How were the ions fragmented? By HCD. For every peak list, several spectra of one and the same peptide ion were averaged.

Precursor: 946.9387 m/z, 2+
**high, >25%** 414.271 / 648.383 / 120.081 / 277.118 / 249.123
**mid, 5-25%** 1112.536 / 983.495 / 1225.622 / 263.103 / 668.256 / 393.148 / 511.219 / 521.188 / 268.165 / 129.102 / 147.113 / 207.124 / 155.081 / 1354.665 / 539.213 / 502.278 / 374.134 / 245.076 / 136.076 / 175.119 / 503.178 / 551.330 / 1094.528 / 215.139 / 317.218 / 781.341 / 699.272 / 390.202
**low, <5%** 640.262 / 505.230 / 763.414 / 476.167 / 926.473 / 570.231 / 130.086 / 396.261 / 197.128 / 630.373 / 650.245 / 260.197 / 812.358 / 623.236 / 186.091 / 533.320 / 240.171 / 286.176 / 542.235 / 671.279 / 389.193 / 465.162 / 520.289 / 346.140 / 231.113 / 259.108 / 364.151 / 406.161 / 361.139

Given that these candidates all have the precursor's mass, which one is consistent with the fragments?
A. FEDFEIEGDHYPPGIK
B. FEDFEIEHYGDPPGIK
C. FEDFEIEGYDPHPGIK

Answer: C
b and y ion matches: 13 for A, 12 for B and 16 for C.

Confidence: 99%
Fragment matches: 120.08 = imm(F), 129.10 = y1-H2O, 130.09 = y1-NH3, 136.08 = imm(Y), 147.11 = y1, 155.08 = internal PG, 245.08 = internal ED, 249.12 = a2, 259.11 = b2-H2O, 260.20 = y2, 263.10 = internal DF, 268.17 = internal PGI, 277.12 = b2, 317.22 = y3, 364.15 = a3, 374.13 = b3-H2O, 389.19 = internal PHPG, 390.20 = internal FEI, 396.26 = y4-H2O, 414.27 = y4, 465.16 = internal EGYD, 502.28 = internal PHPGI, 505.23 = internal DFEI, 511.22 = a4, 521.19 = internal EDFE, 539.21 = b4, 551.33 = y5, 640.26 = a5, 648.38 = y6, 650.25 = b5-H2O, 668.26 = b5, 763.41 = y7, 781.34 = b6, 926.47 = y8, 983.50 = y9, 1094.53 = y10-H2O, 1112.54 = y10, 1225.62 = y11, 1354.67 = y12